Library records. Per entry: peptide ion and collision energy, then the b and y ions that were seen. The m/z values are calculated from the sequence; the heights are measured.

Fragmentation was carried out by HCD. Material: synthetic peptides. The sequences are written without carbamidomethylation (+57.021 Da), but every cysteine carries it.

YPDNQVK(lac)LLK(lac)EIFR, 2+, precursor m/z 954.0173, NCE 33
175.119 35 y1
261.123 5 b2
322.187 13 y2
376.150 16 b3
435.271 15 y3
490.193 10 b4
564.314 14 y4
572.306 2 b9^2
618.252 11 b5
717.320 4 b6
764.430 23 y5
872.486 3 y13^2
877.514 38 y6
990.598 55 y7
1030.520 3 b8
1143.604 3 b9
1190.714 100 y8
1289.783 53 y9
1417.841 14 y10
1531.884 12 y11
1646.911 18 y12

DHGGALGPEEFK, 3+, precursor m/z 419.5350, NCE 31
127.050 6 b2^2
147.113 89 y1
253.093 12 b2
294.181 21 y2
310.115 4 b3
325.163 32 y5^2
353.674 5 y6^2
367.136 13 b4
423.224 6 y3
438.173 69 b5
551.257 12 b6
552.266 21 y4
571.285 5 y11^2
608.279 23 b7
649.319 100 y5
706.341 36 y6
819.425 1 y7
834.374 1 b9
963.417 1 b10

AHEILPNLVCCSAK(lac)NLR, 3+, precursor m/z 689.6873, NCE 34
175.119 41 y1
209.103 17 b2
226.119 4 b4^2
288.203 17 y2
331.187 5 b6^2
338.146 36 b3
388.208 11 b7^2
402.246 25 y3
444.751 17 b8^2
451.230 51 b4
564.314 100 b5
602.362 21 y4
661.367 7 b6
673.399 22 y5
760.431 60 y6
775.410 97 b7
888.494 45 b8
987.562 11 b9

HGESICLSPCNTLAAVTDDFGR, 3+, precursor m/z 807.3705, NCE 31
175.119 35 y1
195.088 10 b2
232.140 2 y2
324.130 5 b3
342.642 3 b6^2
379.209 43 y3
399.184 12 b7^2
411.162 6 b4
442.700 14 b8^2
476.230 8 y9^2
491.227 1 b9^2
494.236 21 y4
524.246 17 b5
532.772 1 y10^2
583.296 1 y11^2
609.263 23 y5
628.263 2 b11^2
678.787 63 b12^2
684.277 34 b6
710.310 83 y6
735.329 7 b13^2
768.859 12 y14^2
770.848 11 b14^2
797.361 57 b7
806.366 3 b15^2
809.379 56 y7
855.901 1 b16^2
880.416 99 y8
884.393 86 b8
951.453 100 y9
981.446 3 b9
1005.475 1 y18^2
1064.537 32 y10
1123.496 1 b21^2
1141.476 9 b10
1142.023 2 y21^2
1165.585 7 y11
1255.519 3 b11
1279.628 8 y12
1356.567 5 b12
1439.658 1 y13
1536.711 3 y14
1623.743 3 y15
1736.827 1 y16

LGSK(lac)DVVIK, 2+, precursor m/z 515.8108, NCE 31
147.113 79 y1
171.113 44 b2
258.145 8 b3
260.197 47 y2
359.265 16 y3
430.758 14 y7^2
458.334 23 y4
459.269 6 y8^2
573.288 11 b5
573.361 28 y5
672.356 16 b6
771.425 11 b7
773.477 16 y6
860.509 35 y7
884.509 3 b8
917.530 100 y8